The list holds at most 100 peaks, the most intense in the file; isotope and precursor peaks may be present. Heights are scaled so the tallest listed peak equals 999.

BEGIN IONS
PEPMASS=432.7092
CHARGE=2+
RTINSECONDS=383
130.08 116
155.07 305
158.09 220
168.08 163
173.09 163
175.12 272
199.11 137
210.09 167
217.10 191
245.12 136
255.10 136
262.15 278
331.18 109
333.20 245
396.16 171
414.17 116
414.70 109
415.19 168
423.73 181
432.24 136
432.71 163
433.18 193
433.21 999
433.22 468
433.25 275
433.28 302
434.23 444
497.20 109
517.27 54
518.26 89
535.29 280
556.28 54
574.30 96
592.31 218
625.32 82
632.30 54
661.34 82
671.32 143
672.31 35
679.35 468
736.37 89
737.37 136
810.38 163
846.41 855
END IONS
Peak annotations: 175.12 = y1 +R, 262.15 = y2 +S, 535.29 = y5 +TTA, 592.31 = y6 +G, 679.35 = y7 +S, 736.37 = y8 +G, 517.27 = y5-18, 518.26 = y5-17, 574.30 = y6-18, 661.34 = y7-18, 168.08 = b2-18, 255.10 = b3-18, 414.17 = b5-17, 672.31 = b8-18, 158.09 = a2, 245.12 = a3
Interpretation: QGSGTTASR
Posterior probability: 99%
Also possible: n/a
Modified residues: none | Precursor error: -6.8 ppm | Backbone bonds with an ion: 6 of 8 | Protein: Collagen alpha-1(XII) chain (Col12a1, Q60847) | Residues: 1078-1086 | Residues whose order the peaks leave open: T5-A7

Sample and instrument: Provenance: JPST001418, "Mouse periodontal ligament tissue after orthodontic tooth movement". Material from Mus musculus was analysed. Conditions of this sample: strain: C57BL/6J; material: periodontal ligament, distal side (tension); treatment: orthodontic tooth movement (Ni-Ti coil spring, 25 gf); time: 14 days. The digest was prepared with trypsin. The instrument in this experiment was TripleTOF 5600.